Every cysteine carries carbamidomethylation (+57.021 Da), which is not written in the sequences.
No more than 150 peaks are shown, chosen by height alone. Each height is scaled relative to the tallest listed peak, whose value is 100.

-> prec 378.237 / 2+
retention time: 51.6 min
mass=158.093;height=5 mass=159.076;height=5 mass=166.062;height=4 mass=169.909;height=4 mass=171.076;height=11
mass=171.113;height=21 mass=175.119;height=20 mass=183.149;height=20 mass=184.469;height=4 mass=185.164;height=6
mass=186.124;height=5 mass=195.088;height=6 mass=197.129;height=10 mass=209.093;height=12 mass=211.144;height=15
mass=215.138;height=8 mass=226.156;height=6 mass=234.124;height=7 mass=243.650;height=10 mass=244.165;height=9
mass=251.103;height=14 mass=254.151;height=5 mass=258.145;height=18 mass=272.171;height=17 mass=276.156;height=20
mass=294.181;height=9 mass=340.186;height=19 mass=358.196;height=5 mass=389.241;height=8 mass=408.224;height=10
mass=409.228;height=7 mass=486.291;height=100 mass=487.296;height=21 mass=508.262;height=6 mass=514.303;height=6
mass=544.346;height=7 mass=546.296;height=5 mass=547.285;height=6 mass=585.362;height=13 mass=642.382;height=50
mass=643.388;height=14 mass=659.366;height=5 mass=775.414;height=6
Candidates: {"LGVPIEK": "confident, 99%"}
Chemical formula: C35H62N8O10; Cleavages seen: 5 of 6; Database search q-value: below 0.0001; Organism: Aquifex aeolicus; Precursor neutral mass: 754.459 Da; Order taken from the database: E6-K7
Explained peaks:
mz,ion
171.113,b2
183.149,internal PI-CO
197.129,internal VP
211.144,internal PI
243.650,y4²⁺
254.151,internal GVP
258.145,y2-H2O
276.156,y2
340.186,internal PIE
389.241,y3
486.291,y4
487.296,y4 M+1
585.362,y5
642.382,y6
643.388,y6 M+1

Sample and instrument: organism=Aquifex aeolicus. Sample details: strain: VF5; material: cells; medium: SME mineral medium with thiosulfate under H2/CO2; time: late exponential phase; extract: total protein extract (5% SDS), S-Trap digestion. Proteolysis was carried out with trypsin. Tandem mass spectra were obtained on Q Exactive by means of HCD fragmentation.